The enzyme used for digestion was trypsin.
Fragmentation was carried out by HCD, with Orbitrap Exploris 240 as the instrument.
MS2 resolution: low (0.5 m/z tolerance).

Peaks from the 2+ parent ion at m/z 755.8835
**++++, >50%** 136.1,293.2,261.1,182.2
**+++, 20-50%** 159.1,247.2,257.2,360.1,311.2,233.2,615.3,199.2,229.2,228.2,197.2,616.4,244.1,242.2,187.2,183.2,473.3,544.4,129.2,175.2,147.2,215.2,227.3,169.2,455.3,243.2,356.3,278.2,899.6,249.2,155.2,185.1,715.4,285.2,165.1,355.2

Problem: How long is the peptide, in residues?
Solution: 15 residues in total.

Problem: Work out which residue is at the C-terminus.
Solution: Tyrosine (Y)

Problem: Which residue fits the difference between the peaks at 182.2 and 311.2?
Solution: Observed difference: 129.0. Matching residue: glutamate (E). Residue mass: 129.0.

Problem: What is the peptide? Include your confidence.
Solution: VGAGAPVYLAAVMEY
How sure: 0.99
Also possible: none

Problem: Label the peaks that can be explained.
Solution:
129.2 a2
136.1 Imm-Y
165.1 y1-NH3
182.2 y1
228.2 b3
285.2 b4
311.2 y2
356.3 b5
715.4 b8
899.6 b10

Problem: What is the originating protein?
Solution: Histone H2A (LOC552322, A0A7M7RBN6), residues 43 to 57; number of other genes with the same peptide: 4.

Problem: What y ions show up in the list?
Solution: y1 and y2.

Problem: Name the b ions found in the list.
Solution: b3, b4, b5, b8 and b10.